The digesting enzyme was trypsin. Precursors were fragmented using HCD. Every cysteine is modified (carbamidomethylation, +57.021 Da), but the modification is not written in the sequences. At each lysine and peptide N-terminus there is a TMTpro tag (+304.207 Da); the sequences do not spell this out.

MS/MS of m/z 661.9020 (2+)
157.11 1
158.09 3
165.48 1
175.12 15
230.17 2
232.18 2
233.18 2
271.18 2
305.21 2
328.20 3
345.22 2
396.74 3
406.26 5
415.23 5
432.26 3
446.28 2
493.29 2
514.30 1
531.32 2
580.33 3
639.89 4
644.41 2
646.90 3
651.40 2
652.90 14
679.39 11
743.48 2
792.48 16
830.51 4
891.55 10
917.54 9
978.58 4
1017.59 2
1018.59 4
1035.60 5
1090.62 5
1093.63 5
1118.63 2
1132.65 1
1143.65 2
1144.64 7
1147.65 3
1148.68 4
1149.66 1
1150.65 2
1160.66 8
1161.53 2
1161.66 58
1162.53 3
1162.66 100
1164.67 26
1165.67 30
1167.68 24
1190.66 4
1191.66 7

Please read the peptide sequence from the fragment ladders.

The 2+ precursor ion, m/z 661.9020, has neutral mass 1321.789 Da.

y ions: C-terminus first, starting mass water plus a proton (19.018):
y1 175.12: +156.10 = R
y3 345.22: +170.10 = a gap that may be A + V, or G + L/I (this step gives no order)
y4 432.26: +87.04 = S
y5 531.32: +99.06 = V
y6 644.41: +113.09 = L/I
y7 743.48: +99.07 = V
y8 830.51: +87.03 = S
y9 917.54: +87.03 = S
Remaining mass between the last y ion and MH+: 405.26 = T with the terminal +304.21

b series, N-terminal end first, starting from the mass of a proton (1.007):
b1 406.26: +405.25 = T with the terminal +304.21
b2 493.29: +87.03 = S
b3 580.33: +87.04 = S
b4 679.39: +99.06 = V
b5 792.48: +113.09 = L/I
b6 891.55: +99.07 = V
b7 978.58: +87.03 = S
b8 1035.60: +57.02 = G
b9 1148.68: +113.08 = L/I
Spacing between the final b ion and MH+ minus water: 156.11 = R

Record: peptide TSSVLVSGLR, matched; mass 1321.789 Da, calculated. The steps do not tell L from I, so the letters chosen there are not shown by the ladders.

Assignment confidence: very high
Fragment annotation: 157.11 -> y1-H2O, 158.09 -> y1-NH3, 175.12 -> y1, 271.18 -> y2-NH3, 305.21 -> cleaved tag, 328.20 -> y3-NH3, 345.22 -> y3, 406.26 -> b1, 415.23 -> y4-NH3, 432.26 -> y4, 493.29 -> b2, 514.30 -> y5-NH3, 531.32 -> y5, 580.33 -> b3, 644.41 -> y6, 651.40 -> a4, 652.90 -> precursor-H2O 2+, 679.39 -> b4, 743.48 -> y7, 792.48 -> b5, 830.51 -> y8, 891.55 -> b6, 917.54 -> y9, 978.58 -> b7, 1017.59 -> b8-H2O, 1035.60 -> b8, 1148.68 -> b9